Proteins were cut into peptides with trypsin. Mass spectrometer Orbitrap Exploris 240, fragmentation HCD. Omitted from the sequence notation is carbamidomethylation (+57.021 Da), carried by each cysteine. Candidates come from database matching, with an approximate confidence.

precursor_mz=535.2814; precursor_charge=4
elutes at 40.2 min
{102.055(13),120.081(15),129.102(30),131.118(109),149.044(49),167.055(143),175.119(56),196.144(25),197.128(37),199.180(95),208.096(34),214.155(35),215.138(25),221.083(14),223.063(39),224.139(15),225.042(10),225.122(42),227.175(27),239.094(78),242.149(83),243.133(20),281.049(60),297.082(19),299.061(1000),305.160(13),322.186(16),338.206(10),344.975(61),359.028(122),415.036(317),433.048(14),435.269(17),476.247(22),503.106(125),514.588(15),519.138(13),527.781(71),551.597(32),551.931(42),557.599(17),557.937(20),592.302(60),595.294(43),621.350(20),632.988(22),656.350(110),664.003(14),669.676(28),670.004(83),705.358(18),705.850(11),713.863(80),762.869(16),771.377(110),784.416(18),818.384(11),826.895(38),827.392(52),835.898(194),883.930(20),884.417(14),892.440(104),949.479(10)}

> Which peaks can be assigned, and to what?
y1 +R = 175.12; y2 +F = 322.19; y3 +I = 435.27; y4 +W = 621.35; y5 +Y = 784.42; y7++ +NR = 527.78; y8++ +E = 592.30; y9++ +K = 656.35; y10++ +D = 713.86; y10+++ = 476.25; y11++ +D = 771.38; y11+++ = 514.59; y12++ +E = 835.90; y12+++ = 557.60; y13++ +L = 892.44; y13+++ = 595.29; y14+++ +L = 632.99; b2 +LQ = 242.15; y2-NH3 = 305.16; y10-NH3++ = 705.36; y11-NH3++ = 762.87; y12-H2O++ = 826.90; y12-NH3++ = 827.39; y13-NH3++ = 883.93; b2-H2O = 224.14; b2-NH3 = 225.12; b3-NH3 = 338.21; a2 = 214.16; E immonium = 102.06; F immonium = 120.08; y12+++ M+1 = 557.94

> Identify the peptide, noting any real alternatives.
{"LQLLEDDKENRYWIFR": 0.99}

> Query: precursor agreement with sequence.
Since the calculated m/z is 535.2812, the error works out to +0.4 ppm.